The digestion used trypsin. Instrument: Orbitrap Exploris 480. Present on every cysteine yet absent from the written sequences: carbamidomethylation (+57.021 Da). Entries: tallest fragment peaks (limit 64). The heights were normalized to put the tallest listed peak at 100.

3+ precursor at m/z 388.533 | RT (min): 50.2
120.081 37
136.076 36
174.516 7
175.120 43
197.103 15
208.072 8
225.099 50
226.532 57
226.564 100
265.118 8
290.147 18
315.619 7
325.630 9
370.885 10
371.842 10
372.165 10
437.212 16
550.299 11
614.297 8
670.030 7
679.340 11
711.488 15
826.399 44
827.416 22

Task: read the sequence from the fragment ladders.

The uncharged mass of the precursor at m/z 388.533 (3+) is 1162.577 Da.

Reading from the C-terminal end, the y series starts at water plus a proton (19.018):
y1 175.120: +156.102 = R
y2 290.147: +115.027 = D
y3 437.212: +147.065 = F
y4 550.299: +113.087 = L/I
y5 679.340: +129.041 = E
y6 826.399: +147.059 = F
MH+ exceeds the last y ion by 337.19, corresponding to a gap, left open

Putting the steps together: [337.19 Da]FELFDR. This is not a full sequence. Read L as L or I.

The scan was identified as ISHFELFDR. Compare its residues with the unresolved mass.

337.19: ISH, 337.175 by calculation
Calculated mass 1162.577 Da; observed 1162.577 Da.

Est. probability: 99%
Peak identities:
826.40	y6
175.12	y1
120.08	immonium F
290.15	y2
437.21	y3
679.34	y5
550.30	y4
372.17	int. SHF
614.30	b5